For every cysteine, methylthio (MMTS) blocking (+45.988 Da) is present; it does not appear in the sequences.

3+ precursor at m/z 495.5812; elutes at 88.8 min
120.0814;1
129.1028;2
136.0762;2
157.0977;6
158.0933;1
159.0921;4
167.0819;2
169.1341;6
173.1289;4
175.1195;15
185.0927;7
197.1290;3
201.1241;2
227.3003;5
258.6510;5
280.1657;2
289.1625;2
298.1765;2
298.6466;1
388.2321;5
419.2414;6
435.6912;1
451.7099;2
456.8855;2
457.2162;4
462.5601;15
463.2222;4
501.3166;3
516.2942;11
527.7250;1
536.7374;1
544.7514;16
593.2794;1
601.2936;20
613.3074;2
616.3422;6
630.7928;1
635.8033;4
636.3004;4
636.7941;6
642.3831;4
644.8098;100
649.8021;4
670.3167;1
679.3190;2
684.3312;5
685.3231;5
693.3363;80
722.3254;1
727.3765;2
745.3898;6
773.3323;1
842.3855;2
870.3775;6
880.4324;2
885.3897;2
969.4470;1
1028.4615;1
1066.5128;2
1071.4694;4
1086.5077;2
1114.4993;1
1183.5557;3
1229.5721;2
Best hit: VIPPENLGCPPFR
Confidence in the match: favoured
Observed mass: 1483.722 Da
Peaks accounted for: F immonium at 120.0814; y1-NH3 at 158.0933; y1 at 175.1195; y4^2 at 258.6510; y3 at 419.2414; y12^3 at 462.5601; y4 at 516.2942; y11^2 at 636.7941; y12-H2O^2 at 684.3312; y12^2 at 693.3363; y6 at 722.3254; b9 at 969.4470; b10 at 1066.5128

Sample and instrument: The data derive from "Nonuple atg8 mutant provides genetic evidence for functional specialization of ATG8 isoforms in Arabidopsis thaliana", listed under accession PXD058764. The biological material was derived from Arabidopsis thaliana. Protease used: trypsin. The fragmentation method was HCD, and the measurements were made on Orbitrap Exploris 480.